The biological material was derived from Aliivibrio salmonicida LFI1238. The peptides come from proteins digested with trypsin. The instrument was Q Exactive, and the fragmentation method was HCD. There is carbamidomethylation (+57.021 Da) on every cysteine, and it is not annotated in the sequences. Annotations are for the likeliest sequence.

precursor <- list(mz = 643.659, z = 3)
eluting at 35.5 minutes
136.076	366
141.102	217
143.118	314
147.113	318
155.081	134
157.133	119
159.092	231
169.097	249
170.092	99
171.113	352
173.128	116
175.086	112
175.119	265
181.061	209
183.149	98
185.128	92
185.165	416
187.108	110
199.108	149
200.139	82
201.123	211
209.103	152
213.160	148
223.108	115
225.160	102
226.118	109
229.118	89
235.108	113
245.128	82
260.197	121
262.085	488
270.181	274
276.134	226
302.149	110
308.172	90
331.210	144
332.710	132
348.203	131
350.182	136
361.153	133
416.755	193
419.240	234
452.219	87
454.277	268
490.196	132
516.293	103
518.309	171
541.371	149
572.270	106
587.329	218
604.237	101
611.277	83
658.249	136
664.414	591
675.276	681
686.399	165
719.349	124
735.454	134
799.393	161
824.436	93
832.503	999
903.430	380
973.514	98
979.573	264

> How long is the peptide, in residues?
It contains 17 residues.

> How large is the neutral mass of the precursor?
1927.955 Da, obtained as 3 × (m/z − 1.00728).

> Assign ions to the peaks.
147.113 [y1]; 454.277 [y4]; 664.414 [y6]; 332.710 [y6^2]; 735.454 [y7]; 832.503 [y8]; 416.755 [y8^2]; 979.573 [y9]; 262.085 [b2]; 361.153 [b3]; 490.196 [b4]; 604.237 [b5]; 675.276 [b6]; 611.277 [b6-64]; 658.249 [b6-17]; 308.172 [int HAV]; 348.203 [int PIH]; 419.240 [int APIH]; 516.293 [int PAPIH]; 518.309 [int PIHAV]; 587.329 [int PAPIHA]

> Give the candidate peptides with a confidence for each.
1. NM(+15.99)VENAFQFPAPIHAVK: 99%

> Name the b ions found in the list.
b2, b3, b4, b5 and b6.

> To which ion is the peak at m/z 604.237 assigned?
mz=604.237; ion=b5; description=the first 5 residues (NMVEN), charge 1+

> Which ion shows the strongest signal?
The ion y8 gives the peak at m/z 832.503; it corresponds to the last 8 residues (PAPIHAVK), charge 1+.

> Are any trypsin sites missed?
The peptide contains none.